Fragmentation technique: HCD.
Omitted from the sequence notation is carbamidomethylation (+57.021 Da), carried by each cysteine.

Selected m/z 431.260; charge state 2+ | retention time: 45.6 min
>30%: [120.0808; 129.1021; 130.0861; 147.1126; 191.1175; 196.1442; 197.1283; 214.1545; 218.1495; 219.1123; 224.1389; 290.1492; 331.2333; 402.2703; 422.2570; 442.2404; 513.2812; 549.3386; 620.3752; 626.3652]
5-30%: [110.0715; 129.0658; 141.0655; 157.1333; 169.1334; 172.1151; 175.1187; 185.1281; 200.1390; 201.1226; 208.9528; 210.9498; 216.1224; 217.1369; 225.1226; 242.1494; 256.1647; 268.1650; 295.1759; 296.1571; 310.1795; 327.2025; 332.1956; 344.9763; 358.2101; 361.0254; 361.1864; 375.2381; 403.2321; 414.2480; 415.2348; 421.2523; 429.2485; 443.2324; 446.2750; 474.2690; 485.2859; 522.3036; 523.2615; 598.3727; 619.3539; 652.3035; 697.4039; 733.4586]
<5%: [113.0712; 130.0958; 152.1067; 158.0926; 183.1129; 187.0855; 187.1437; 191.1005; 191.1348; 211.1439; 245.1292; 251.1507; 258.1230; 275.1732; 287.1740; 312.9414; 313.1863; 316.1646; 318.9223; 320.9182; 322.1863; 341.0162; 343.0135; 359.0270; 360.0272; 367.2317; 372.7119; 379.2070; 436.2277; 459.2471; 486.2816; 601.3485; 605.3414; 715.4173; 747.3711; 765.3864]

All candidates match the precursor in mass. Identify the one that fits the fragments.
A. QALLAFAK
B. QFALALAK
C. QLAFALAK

Best fit: C
b and y ion matches: 8 for A, 7 for B and 12 for C.

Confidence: 90%
Fragment matches: immonium F 120.0808; y1-H2O 129.1021; y1-NH3 130.0861; y1 147.1126; internal LA-CO 157.1333; internal LA 185.1281; internal AF-CO 191.1175; y2-H2O 200.1390; y2-NH3 201.1226; a2 214.1545; y2 218.1495; internal AF 219.1123; b2-H2O 224.1389; b2-NH3 225.1226; b2 242.1494; internal ALA 256.1647; y5++ 275.1732; internal AFA 290.1492; b3-H2O 295.1759; b3-NH3 296.1571; b3 313.1863; y3 331.2333; internal LAF 332.1956; y7++ 367.2317; y4 402.2703; internal LAFA 403.2321; precursor-H2O++ 422.2570; b4-H2O 442.2404; b4-NH3 443.2324; b5-H2O 513.2812; y5 549.3386; y6 620.3752; b6-H2O 626.3652; b7-H2O 697.4039; b7 715.4173; y7 733.4586